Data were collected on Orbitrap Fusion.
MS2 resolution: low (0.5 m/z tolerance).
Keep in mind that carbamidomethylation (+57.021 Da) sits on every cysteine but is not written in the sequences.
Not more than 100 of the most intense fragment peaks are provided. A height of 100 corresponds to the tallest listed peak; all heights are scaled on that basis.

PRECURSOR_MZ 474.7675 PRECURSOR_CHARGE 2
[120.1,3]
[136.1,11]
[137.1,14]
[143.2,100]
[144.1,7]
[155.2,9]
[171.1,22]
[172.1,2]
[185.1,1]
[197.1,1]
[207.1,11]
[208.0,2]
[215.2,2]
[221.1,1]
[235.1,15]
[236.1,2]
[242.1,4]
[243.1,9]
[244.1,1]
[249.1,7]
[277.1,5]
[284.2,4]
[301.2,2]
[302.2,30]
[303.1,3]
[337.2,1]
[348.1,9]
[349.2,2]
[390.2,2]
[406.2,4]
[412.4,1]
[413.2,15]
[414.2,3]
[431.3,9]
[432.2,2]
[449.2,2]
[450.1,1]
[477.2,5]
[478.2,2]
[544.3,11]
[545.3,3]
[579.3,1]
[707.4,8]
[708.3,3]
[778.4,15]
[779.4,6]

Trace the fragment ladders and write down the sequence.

Neutral mass 947.520 Da (precursor m/z 474.7675, 2+).

Beginning at water plus a proton (19.018), read the y ions from the C-terminus:
y ion 155.2: +136.2 = a gap that this step does not resolve
y ion 302.2: +147.0 = F
y ion 431.3: +129.1 = E
y ion 544.3: +113.0 = L/I
y ion 707.4: +163.1 = Y
y ion 778.4: +71.0 = A
Between the last y ion and the whole peptide (MH+): 170.1 = a mass that would fit A + V, or G + L/I

b ladder as read from the N-terminus, with a proton (1.007) as the base:
b2 171.1: +170.1 = a mass that would fit A + V, or G + L/I
b3 242.1: +71.0 = A

So far the sequence reads [170.1]AYLEF[136.2], with masses in place of the unread parts. Mass does not tell L from I, so L stands for either.

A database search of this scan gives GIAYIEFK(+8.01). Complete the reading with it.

The gap of 170.1 is GI, calculated 170.106.
The gap of 136.2 is K(+8.01), calculated 136.109.
Calculated mass 947.521 Da; observed 947.520 Da.

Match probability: 99%
Explained peaks: 120.1 (imm(F)) | 136.1 (imm(Y)) | 137.1 (y1-H2O) | 143.2 (a2) | 155.2 (y1) | 171.1 (b2) | 242.1 (b3) | 284.2 (y2-H2O) | 302.2 (y2) | 413.2 (y3-H2O) | 431.3 (y3) | 432.2 (y3 isotope) | 544.3 (y4) | 545.3 (y4 isotope) | 707.4 (y5) | 708.3 (y5 isotope) | 778.4 (y6) | 779.4 (y6 isotope)